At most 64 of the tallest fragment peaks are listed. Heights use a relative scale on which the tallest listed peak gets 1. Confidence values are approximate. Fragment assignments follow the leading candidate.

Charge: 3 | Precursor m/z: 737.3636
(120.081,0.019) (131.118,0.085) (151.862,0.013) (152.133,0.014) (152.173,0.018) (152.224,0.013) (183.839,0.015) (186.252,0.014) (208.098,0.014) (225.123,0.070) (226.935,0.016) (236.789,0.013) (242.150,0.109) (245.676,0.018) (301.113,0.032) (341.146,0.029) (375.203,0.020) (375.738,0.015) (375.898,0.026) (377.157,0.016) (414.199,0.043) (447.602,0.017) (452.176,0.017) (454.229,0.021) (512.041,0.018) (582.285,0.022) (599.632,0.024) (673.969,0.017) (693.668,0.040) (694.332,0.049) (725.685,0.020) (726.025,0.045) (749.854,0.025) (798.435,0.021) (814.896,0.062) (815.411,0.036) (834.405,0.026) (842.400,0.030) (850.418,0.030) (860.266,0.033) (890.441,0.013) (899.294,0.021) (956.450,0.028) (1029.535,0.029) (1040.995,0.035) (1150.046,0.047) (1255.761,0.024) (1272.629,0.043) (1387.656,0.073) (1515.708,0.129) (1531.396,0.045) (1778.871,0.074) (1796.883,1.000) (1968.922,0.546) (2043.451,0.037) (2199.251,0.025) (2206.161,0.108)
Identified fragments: 1029.54 [y8] | 1272.63 [y11] | 1387.66 [y12] | 694.33 [y12++] | 1515.71 [y13] | 814.90 [y14++] | 850.42 [y15++] | 1796.88 [y16] | 956.45 [y17++] | 1968.92 [y18] | 242.15 [b2] | 414.20 [b4] | 582.29 [b6] | 749.85 [y13-NH3++] | 1778.87 [y16-H2O] | 890.44 [y16-NH3++] | 225.12 [b2-NH3] | 301.11 [int QGD] | 341.15 [int GDPA] | 120.08 [imm(F)]
Call: LQGDPALQDAGDSSRKEYFI, probability 90%
Mods: none
Precursor mass error: +1.7 ppm
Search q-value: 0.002
From protein: Glycophorin-C (GYPC, P04921)
Residues the ladder does not order: L1-Q2, A10-D12, S13-I20

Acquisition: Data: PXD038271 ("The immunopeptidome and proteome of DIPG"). The sample was taken from Homo sapiens. Sample conditions: strain: SU-DIPG38; material: cultured cells; health: diffuse intrinsic pontine glioma; medium: tumor stem medium; extract: HLA-A2 peptide pull-down (BB7.2); method: Q Exactive Plus, nanoLC-MS/MS DDA. These are peptides measured without any protease digest.